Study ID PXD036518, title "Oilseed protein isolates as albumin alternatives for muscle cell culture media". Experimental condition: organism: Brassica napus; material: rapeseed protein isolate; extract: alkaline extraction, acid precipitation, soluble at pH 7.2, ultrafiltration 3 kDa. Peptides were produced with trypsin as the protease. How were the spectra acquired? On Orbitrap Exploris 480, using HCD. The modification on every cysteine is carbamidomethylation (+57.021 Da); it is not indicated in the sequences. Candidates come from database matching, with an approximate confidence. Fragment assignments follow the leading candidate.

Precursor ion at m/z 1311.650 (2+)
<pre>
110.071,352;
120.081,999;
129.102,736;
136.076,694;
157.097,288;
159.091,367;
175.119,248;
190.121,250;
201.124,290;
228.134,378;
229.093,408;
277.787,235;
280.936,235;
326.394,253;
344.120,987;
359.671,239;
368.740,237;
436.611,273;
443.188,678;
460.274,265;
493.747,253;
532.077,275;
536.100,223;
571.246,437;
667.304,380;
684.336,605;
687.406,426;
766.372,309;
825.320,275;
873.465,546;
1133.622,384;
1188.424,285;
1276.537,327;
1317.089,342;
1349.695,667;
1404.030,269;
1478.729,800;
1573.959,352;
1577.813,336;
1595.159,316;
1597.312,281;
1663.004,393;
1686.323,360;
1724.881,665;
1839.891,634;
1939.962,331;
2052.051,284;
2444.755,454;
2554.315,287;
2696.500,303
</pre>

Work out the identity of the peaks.
y4 = 460.274, y6 = 687.406, y8 = 873.465, y10 = 1133.622, y12 = 1349.695, y13 = 1478.729, y14 = 1577.813, y15 = 1724.881, y16 = 1839.891, y18 = 2052.051, b2 = 229.093, b3 = 344.120, b4 = 443.188, b5 = 571.246, b6 = 684.336, y1-H2O = 129.102, b6-NH3 = 667.304, b7-NH3 = 766.372, int VQ = 228.134, F immonium = 120.081

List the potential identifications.
NNDVQLVDFVESEFLGEQVEAIK
Est. probability: 0.99

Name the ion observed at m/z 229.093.
mz=229.093; ion=b2; description=the first 2 residues (NN), charge 1+

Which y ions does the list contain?
y4, y6, y8, y10, y12, y13, y14, y15, y16 and y18.

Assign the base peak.
That peak, m/z 120.081, is F immonium: the immonium ion of phenylalanine.

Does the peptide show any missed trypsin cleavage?
None.